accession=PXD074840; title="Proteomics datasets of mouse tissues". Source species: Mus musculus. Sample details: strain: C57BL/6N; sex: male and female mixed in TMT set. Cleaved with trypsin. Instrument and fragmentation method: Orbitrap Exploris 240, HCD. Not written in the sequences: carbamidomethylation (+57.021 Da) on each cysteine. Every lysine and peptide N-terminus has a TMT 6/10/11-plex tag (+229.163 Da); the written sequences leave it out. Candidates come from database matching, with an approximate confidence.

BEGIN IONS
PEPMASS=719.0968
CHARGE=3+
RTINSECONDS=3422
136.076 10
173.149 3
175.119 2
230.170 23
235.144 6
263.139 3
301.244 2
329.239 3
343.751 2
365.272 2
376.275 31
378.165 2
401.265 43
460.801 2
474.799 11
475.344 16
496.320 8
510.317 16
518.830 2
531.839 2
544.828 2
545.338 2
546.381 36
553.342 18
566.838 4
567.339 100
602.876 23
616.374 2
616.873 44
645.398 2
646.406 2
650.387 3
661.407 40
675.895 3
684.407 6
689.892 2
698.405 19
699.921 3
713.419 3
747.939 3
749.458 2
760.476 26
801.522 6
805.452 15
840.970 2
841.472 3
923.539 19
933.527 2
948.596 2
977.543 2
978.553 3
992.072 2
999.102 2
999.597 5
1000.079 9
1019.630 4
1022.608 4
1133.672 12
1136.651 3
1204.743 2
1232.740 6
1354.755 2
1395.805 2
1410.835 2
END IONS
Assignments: y1 = 376.275, y2 = 475.344, y3 = 546.381, y4 = 661.407, y5 = 760.476, y6 = 923.539, y7 = 1022.608, y8 = 1136.651, y10 = 1354.755, b1 = 329.239, b2 2+ = 343.751, b3 = 801.522, b3 2+ = 401.265, b4 = 948.596, b4 2+ = 474.799, b5 = 1019.630, b5 2+ = 510.317, b6 = 1133.672, b6 2+ = 567.339, b7 = 1232.740, b7 2+ = 616.873, b8 = 1395.805, b8 2+ = 698.405, b9 2+ = 747.939, b10 2+ = 805.452, b11 2+ = 840.970, b8-NH3 2+ = 689.892, a1 = 301.244, a7 = 1204.743, p-NH3 3+ = 713.419, int VY-CO = 235.144, int VY = 263.139, int YVD = 378.165, Imm-Y = 136.076, cleaved tag = 230.170, b11 2+ isotope = 841.472
First choice: VKDFANVYVDAVK (0.99)
Modifications: only the fixed ones; Molecular formula: C92[13C]12H166N19[15N]3O26; Monoisotopic mass: 2154.2657 Da; Error: +1.3 ppm; Explained intensity: 81%; Bonds covered: 12 of 12; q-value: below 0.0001; Protein's organism: Mus musculus